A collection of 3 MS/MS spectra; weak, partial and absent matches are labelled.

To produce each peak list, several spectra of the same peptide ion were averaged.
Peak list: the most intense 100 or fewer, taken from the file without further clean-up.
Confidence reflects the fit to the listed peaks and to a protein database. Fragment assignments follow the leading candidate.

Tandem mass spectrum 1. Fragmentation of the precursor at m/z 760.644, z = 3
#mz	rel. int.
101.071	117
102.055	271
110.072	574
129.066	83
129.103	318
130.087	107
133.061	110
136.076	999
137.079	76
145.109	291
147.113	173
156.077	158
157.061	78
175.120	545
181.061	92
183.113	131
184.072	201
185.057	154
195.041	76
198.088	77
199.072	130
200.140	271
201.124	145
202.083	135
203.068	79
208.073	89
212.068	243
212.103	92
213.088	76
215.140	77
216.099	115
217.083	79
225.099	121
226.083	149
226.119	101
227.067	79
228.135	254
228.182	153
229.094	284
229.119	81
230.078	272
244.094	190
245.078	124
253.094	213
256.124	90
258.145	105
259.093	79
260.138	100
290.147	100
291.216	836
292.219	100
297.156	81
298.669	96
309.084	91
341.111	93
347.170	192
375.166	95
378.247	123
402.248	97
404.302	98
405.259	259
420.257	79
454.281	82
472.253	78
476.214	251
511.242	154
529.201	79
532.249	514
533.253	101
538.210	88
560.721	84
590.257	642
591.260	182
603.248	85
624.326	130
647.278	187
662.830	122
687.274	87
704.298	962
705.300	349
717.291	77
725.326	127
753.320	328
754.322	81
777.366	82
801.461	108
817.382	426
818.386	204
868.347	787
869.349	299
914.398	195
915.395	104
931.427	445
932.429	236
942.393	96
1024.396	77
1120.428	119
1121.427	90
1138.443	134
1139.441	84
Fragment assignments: Imm-Y = 136.076; y6 = 704.298; b6 = 868.347; b4 = 590.257; y1 = 175.120; y4 = 532.249; y8 = 931.427; y7 = 817.382; y6 isotope = 705.300; b5 = 753.320; b6 isotope = 869.349; cleaved tag = 145.109; Imm-E = 102.055; b3 = 476.214; y8 isotope = 932.429; y7 isotope = 818.386; y8-NH3 = 914.398; b2 = 347.170; y5 = 647.278; b4 isotope = 591.260; b9-H3PO4 = 1138.443; a5 = 725.326; Imm-Q = 101.071; y8-NH3 isotope = 915.395; y4 isotope = 533.253; y2 = 290.147; y6-NH3 = 687.274; b9-H3PO4 isotope = 1139.441; b5 isotope = 754.322; b8-H3PO4 = 1024.396; Imm-Y isotope = 137.079
Peptide call: [+144.1021]-SDENYDSS[+79.9663]NLNLGDNQDR - weak; or [+144.1021]-SDENYDS[+79.9663]SNLNLGDNQDR - weak
The site of the modification is ambiguous.

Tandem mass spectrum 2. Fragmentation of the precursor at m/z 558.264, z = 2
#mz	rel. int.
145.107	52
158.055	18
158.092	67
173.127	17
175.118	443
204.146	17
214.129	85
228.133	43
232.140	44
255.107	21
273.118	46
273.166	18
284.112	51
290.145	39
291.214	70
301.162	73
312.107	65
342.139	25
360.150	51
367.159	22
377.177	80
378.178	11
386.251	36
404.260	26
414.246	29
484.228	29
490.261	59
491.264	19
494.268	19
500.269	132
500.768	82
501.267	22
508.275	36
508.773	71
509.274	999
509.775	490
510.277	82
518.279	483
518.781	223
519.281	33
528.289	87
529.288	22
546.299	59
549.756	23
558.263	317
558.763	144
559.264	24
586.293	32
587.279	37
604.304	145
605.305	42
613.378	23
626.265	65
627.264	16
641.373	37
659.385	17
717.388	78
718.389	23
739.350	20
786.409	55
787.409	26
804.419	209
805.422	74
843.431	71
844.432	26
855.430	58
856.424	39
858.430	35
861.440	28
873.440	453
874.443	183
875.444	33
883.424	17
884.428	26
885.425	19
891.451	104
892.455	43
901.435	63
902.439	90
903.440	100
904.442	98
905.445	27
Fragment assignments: precursor-H3PO4^2 = 509.274; precursor-H3PO4^2 isotope = 509.775; y1 = 175.118; precursor^2 = 558.263; y7 = 804.419; y5 = 604.304; precursor^2 isotope = 558.763; b4-H3PO4 = 528.289; precursor-H3PO4^2 2nd isotope = 510.277; y3 = 377.177; y6 = 717.388; y7 isotope = 805.422; b2-H3PO4 = 301.162; b7-H3PO4 = 843.431; y1-NH3 = 158.092; b1 = 312.107; b4 = 626.265; y4 = 490.261; y7-H2O = 786.409; cleaved tag = 145.107; y3-NH3 = 360.150; a1 = 284.112; y2-NH3 = 273.118; int(IN) = 228.133; y5 isotope = 605.305; y2 = 290.145; y5-NH3 = 587.279; b5-H3PO4 = 641.373; y5-H2O = 586.293; b3-H3PO4 = 414.246; a3 = 484.228; y7-H2O isotope = 787.409; b7-H3PO4 isotope = 844.432; precursor^2 2nd isotope = 559.264; y6 isotope = 718.389; b4-H3PO4 isotope = 529.288; b5 = 739.350; y4 isotope = 491.264; b4 isotope = 627.264; y3 isotope = 378.178
Peptide call: [+144.1021]-S[+79.9663]SINISDR - moderate; or [+144.1021]-SS[+79.9663]INISDR - very weak
The site of the modification is ambiguous.

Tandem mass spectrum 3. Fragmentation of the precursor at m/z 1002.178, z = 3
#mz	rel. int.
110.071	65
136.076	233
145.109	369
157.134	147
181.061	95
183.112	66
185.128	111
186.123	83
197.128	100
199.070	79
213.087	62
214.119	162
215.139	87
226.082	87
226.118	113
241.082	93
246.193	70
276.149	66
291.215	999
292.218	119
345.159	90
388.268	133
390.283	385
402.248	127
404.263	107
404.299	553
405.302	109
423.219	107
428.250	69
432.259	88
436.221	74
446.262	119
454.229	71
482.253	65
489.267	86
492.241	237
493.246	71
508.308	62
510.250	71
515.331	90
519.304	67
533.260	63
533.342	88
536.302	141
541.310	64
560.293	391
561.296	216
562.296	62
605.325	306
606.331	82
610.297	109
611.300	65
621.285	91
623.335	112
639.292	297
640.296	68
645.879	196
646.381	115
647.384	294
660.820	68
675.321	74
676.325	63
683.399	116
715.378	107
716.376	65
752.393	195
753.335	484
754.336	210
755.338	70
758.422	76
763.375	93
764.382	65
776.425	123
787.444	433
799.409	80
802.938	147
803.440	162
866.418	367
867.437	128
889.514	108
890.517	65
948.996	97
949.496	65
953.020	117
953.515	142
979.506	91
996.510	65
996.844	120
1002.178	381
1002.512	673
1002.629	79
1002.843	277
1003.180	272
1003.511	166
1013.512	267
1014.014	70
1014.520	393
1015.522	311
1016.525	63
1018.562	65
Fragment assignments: y1 = 291.215; precursor^3 isotope = 1002.512; y2 = 404.299; b5 = 753.335; precursor^3 = 1002.178; cleaved tag = 145.109; b6 = 866.418; b4 = 639.292; y4 = 647.384; precursor^3 2nd isotope = 1002.843; precursor^3 3rd isotope = 1003.180; y14^2 = 1013.512; b3-H2O = 492.241; Imm-Y = 136.076; b5 isotope = 754.336; y8^2 = 645.879; y11^2 isotope = 803.440; y11^2 = 802.938; int(EK[+144.1021]) = 402.248; y5 = 776.425; precursor-NH3^3 isotope = 996.844; y1 isotope = 292.218; y8^2 isotope = 646.381; y2 isotope = 405.302; y6 = 889.514; b2 = 423.219; y13^2 = 948.996; b4-H2O = 621.285; b7 = 979.506; y3-H2O = 515.331; y3 = 533.342; y5-H2O = 758.422; b3-H2O isotope = 493.246; b3 = 510.250; b5 2nd isotope = 755.338; y14^2 isotope = 1014.014; b4 isotope = 640.296; b1 = 276.149; y6 isotope = 890.517; y7 = 1018.562; a4 = 611.300; a3 = 482.253; y13^2 isotope = 949.496; precursor-NH3^3 = 996.510
Peptide call: [+144.1021]-MFSENILEYEANEK[+144.1021]ELENELK[+144.1021] - very strong
Modifications: an iTRAQ 4-plex tag on the N-terminus, an iTRAQ 4-plex tag on K14 and an iTRAQ 4-plex tag on K21
Molecular formula: C124[13C]9H210N29[15N]3O44S
Bonds covered: 17 of 20

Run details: Taxonomy: Plasmodium falciparum. For these spectra the fragmentation method was HCD.